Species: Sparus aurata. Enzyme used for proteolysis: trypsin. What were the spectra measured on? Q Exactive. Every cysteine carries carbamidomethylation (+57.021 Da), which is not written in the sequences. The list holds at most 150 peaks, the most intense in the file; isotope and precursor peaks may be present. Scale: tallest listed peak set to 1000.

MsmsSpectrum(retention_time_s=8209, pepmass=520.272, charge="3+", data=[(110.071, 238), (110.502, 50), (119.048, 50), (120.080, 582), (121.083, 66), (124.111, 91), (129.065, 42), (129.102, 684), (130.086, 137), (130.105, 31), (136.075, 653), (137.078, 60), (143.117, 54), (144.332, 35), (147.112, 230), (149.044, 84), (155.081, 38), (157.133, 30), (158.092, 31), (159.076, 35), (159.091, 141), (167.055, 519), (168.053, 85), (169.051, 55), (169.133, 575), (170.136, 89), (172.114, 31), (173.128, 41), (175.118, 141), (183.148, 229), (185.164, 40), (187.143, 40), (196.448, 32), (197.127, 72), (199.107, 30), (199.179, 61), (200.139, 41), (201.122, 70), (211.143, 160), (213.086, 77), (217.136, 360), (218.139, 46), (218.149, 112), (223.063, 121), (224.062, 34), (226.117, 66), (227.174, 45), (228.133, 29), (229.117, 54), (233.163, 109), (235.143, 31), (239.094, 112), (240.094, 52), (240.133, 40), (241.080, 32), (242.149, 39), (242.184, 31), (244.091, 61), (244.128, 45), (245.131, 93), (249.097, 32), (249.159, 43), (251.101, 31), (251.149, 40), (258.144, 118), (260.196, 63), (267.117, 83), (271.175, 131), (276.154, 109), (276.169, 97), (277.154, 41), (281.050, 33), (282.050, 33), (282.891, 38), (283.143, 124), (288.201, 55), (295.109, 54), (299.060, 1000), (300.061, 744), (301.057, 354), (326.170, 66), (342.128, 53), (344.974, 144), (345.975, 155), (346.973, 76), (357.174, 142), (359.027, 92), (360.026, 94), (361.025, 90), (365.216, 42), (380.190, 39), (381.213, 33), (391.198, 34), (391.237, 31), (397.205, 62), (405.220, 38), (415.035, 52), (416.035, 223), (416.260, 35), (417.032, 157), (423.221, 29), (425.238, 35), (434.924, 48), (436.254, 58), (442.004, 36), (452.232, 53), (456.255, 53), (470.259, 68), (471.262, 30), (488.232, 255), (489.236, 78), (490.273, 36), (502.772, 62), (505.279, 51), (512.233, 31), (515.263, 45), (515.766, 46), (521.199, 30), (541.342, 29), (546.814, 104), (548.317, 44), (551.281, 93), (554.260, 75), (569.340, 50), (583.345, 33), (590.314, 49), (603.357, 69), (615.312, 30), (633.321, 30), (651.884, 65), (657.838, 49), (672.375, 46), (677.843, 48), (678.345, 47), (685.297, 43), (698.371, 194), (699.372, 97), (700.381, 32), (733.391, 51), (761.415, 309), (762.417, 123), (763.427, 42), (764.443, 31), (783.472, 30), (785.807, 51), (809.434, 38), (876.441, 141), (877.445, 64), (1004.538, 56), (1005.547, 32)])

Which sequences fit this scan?
LMYFKDPLDAFAK (firm, 99%)

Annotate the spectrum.
120.08 imm. F | 121.08 imm. F M+1 | 129.10 y1-H2O | 130.09 y1-NH3 | 130.11 y1-H2O M+1 | 136.08 imm. Y | 137.08 imm. Y M+1 | 147.11 y1 | 200.14 y2-H2O | 201.12 y2-NH3 | 217.14 a2 | 218.14 a2 M+1 | 218.15 y2 | 245.13 b2 | 326.17 internal DPL | 365.22 y3 | 381.21 y7(2+) | 391.20 internal FKD | 397.21 internal PLDA | 436.25 y4 | 502.77 y9(2+) | 551.28 y5 | 554.26 internal YFKD | 615.31 internal PLDAFA | 657.84 y11(2+) | 761.42 y7 | 762.42 y7 M+1 | 876.44 y8 | 877.45 y8 M+1 | 1004.54 y9 | 1005.55 y9 M+1

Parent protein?
ArfGAP with dual PH domains 1 (zgc:92360, A0A671U9X5), residues 289 to 301.